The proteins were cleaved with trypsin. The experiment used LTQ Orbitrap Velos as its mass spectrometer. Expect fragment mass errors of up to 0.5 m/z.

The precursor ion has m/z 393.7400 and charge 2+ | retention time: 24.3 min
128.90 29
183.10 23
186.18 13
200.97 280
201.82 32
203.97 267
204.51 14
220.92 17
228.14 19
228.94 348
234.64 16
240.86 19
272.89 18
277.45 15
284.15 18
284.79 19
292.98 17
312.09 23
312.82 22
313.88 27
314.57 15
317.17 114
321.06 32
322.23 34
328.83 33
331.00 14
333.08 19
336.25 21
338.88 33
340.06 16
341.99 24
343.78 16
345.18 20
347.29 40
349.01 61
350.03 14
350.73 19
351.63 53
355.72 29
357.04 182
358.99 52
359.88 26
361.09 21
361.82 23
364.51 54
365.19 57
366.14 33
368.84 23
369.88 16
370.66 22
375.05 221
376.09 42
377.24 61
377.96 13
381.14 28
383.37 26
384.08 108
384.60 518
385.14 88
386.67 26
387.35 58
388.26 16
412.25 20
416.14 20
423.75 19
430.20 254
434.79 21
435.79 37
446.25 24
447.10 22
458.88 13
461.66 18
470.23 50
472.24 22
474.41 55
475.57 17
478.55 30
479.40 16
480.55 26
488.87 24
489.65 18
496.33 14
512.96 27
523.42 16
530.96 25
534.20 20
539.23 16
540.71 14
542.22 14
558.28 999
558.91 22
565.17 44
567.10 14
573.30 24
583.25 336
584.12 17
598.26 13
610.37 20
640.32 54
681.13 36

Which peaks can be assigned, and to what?
203.97 (y2 +GK) | 317.17 (y3 +L) | 430.20 (y4 +L) | 558.28 (y5 +Q) | 228.94 (b2 +DL) | 357.04 (b3 +Q) | 470.23 (b4 +L) | 583.25 (b5 +L) | 640.32 (b6 +G) | 200.97 (a2) | 384.60 (p-H2O^2) | 584.12 (b5 isotope)

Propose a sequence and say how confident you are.
DLQLLGK
Est. probability: 99%

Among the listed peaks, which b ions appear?
b2, b3, b4, b5 and b6.

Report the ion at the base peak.
m/z 558.28: y5, the last 5 residues (QLLGK), charge 1+.

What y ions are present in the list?
y2, y3, y4 and y5.